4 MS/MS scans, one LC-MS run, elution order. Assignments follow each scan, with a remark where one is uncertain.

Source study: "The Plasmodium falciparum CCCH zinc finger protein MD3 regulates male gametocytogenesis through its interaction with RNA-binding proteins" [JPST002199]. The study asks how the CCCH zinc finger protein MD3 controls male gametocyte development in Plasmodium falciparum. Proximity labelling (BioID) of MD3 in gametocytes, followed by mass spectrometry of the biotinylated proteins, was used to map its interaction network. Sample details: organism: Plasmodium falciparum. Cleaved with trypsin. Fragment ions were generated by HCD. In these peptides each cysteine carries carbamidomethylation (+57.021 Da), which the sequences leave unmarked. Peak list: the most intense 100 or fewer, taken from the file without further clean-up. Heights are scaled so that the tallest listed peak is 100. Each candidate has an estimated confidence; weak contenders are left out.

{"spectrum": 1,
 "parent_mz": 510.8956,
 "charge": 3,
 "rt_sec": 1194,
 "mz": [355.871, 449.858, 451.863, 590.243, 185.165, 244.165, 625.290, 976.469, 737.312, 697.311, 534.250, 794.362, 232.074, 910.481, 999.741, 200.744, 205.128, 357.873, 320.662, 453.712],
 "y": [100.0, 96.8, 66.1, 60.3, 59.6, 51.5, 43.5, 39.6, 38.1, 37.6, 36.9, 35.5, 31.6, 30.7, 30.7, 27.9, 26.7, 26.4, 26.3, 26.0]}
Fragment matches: 534.250 [y5], 697.311 [y6], 794.362 [y7], 590.243 [b6], 737.312 [b7]
Sequence: KSGDSDFPYSDANK (0.90)
Precursor neutral mass: 1529.665 Da

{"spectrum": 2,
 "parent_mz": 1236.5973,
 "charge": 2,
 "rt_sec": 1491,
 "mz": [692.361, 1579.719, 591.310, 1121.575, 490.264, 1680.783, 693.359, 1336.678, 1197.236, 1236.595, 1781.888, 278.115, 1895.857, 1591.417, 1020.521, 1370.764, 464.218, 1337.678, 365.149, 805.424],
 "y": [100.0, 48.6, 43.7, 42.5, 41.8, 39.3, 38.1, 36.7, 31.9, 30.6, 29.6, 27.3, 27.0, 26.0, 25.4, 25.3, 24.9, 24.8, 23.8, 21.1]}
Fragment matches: 490.264 [y4], 591.310 [y5], 692.361 [y6], 1020.521 [y9], 1121.575 [y10], 1336.678 [y12], 1680.783 [y15], 1895.857 [y17], 464.218 [b4], 1236.595 [parent(2+)], 278.115 [internal-YN], 693.359 [y6 isotope], 1337.678 [y12 isotope]
Sequence: VSYNLNTTNENTTTNITTTQNK (0.90)
Precursor neutral mass: 2471.180 Da

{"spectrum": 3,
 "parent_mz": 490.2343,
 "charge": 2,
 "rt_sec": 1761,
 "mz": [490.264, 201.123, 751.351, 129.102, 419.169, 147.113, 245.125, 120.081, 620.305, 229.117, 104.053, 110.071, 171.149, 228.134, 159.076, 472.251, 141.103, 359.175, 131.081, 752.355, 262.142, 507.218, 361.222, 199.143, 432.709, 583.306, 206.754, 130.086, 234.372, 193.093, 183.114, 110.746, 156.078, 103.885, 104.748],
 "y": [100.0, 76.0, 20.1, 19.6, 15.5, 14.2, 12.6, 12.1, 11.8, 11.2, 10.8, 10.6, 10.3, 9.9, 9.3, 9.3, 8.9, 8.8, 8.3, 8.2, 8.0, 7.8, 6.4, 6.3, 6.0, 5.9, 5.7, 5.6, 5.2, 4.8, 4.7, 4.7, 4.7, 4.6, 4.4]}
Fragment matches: 147.113 [y1], 262.142 [y2], 507.218 [y4], 620.305 [y5], 751.351 [y6], 229.117 [b2], 129.102 [y1-H2O], 130.086 [y1-NH3], 201.123 [a2], 228.134 [internal-LN], 359.175 [internal-MLN], 104.053 [immonium M], 752.355 [y6 isotope]
Sequence: DIMLNMDK (0.99)
Precursor neutral mass: 978.454 Da

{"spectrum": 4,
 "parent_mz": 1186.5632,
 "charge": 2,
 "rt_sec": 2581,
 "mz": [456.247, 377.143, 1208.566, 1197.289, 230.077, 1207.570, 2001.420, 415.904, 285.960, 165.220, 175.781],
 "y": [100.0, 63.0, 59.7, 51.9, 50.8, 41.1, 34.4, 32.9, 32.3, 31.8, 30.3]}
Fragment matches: 456.247 [y4], 1207.570 [y10], 230.077 [b2], 377.143 [b3], 1208.566 [y10 isotope]
Sequence: DNFICTTSILPNFYETPPDK (0.60)
Precursor neutral mass: 2371.112 Da